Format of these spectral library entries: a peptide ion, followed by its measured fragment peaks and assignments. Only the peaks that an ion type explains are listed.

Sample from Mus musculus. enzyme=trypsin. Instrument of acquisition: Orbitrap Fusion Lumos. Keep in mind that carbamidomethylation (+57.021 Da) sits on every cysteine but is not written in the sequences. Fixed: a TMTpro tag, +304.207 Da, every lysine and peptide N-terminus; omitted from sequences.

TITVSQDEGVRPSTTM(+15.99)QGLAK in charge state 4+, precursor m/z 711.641
522.357: 999 = y_2+;
451.319: 740 = y_1+;
620.393: 513 = b_3+;
602.382: 321 = b_3-H2O+;
519.346: 264 = b_2+;
692.462: 234 = y_4+;
719.461: 232 = b_4+;
406.262: 230 = b_1+;
1876.993: 200 = b_15+;
1490.811: 188 = b_11+;
1858.978: 186 = b_15-H2O+;
305.214: 160 = cleaved tag;
635.440: 153 = y_3+;
1848.994: 151 = a_15+;
1775.942: 102 = b_14+;
1049.577: 100 = b_7+;
331.123: 87 = internal SQD;
806.495: 86 = b_5+;
788.482: 85 = b_5-H2O+;
701.451: 77 = b_4-H2O+;
216.097: 67 = internal SQ;
820.520: 51 = y_5+;
1601.928: 48 = y_13-CH4SO+;
1757.933: 44 = b_14-H2O+;
803.498: 36 = y_5-NH3+;
691.463: 34 = a_4+;
245.077: 32 = internal DE;
186.087: 30 = internal QG;
227.066: 28 = internal DE-H2O;
244.092: 28 = internal QD
Conf.: confident

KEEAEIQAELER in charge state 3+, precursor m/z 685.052
175.119: 999 = y_1+;
305.214: 643 = cleaved tag;
598.344: 572 = b_5++;
858.466: 476 = y_7+;
1316.629: 475 = y_11+;
1058.545: 448 = y_9+;
417.245: 417 = y_3+;
1187.589: 406 = y_10+;
745.383: 340 = y_6+;
617.324: 274 = y_5+;
654.886: 268 = b_6++;
718.914: 206 = b_7++;
533.823: 179 = b_4++;
987.508: 163 = y_8+;
818.956: 149 = b_9++;
546.288: 138 = y_4+;
158.092: 137 = y_1-NH3+;
1169.576: 105 = y_10-H2O+
Conf.: confident

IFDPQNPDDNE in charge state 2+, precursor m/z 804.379
680.393: 999 = b_3+;
418.298: 528 = b_1+;
305.214: 263 = cleaved tag;
328.113: 244 = internal PDD;
390.303: 228 = a_1+;
565.366: 174 = b_2+;
213.086: 135 = internal DP;
905.502: 109 = b_5+;
589.210: 97 = y_5+;
1019.546: 94 = b_6+;
226.118: 86 = internal PQ;
572.183: 78 = y_5-NH3+;
442.156: 70 = internal NPDD;
185.092: 70 = internal DP-CO;
340.161: 59 = internal PQN;
877.510: 59 = a_5+;
120.080: 51 = imm(F);
245.076: 48 = y_2-NH3+;
571.198: 39 = y_5-H2O+;
231.061: 38 = internal DD;
537.371: 37 = a_2+;
262.103: 35 = y_2+;
212.103: 35 = internal NP;
777.445: 34 = b_4+;
991.554: 28 = a_6+
Conf.: confident